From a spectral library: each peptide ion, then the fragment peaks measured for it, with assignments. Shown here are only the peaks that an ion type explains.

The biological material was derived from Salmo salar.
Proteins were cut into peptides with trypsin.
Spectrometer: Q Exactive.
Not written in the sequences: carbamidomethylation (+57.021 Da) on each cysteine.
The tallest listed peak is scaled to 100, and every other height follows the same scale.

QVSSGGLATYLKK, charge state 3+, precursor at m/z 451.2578
200.140 / 36 = a2
210.124 / 20 = b2-18
275.207 / 45 = y2
318.144 / 35 = internal ATY-18
336.155 / 17 = internal ATY
353.217 / 24 = y6-18^2
388.292 / 34 = y3
498.230 / 100 = b6-18
551.356 / 41 = y4
611.315 / 38 = b7-18
652.402 / 59 = y5
705.429 / 20 = y6-18
723.438 / 78 = y6
836.524 / 10 = y7
893.544 / 11 = y8
950.564 / 16 = y9
Confidence: confident, 99%

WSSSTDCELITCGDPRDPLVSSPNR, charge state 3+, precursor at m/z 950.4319
159.092 / 14 = W immonium
246.124 / 1 = a2
254.161 / 1 = internal PR
274.118 / 3 = b2
343.139 / 4 = b3-18
361.149 / 1 = b3
369.187 / 8 = y3-17
403.166 / 1 = internal CEL
560.281 / 1 = y5
610.324 / 2 = y11-18^2
610.825 / 3 = y11-17^2
619.336 / 100 = y11^2
659.343 / 1 = y6
785.381 / 3 = y14^2
835.903 / 11 = y15^2
869.483 / 27 = y8
892.443 / 7 = y16^2
892.946 / 8 = y16^2 M+1
984.513 / 3 = y9
1093.524 / 8 = y19^2
1151.031 / 3 = y20^2
1151.539 / 5 = y20^2 M+1
1220.644 / 5 = y11-17
1237.669 / 15 = y11
1245.077 / 3 = y22^2
1332.099 / 2 = y24^2
1552.730 / 1 = y14-17
Confidence: confident, 99%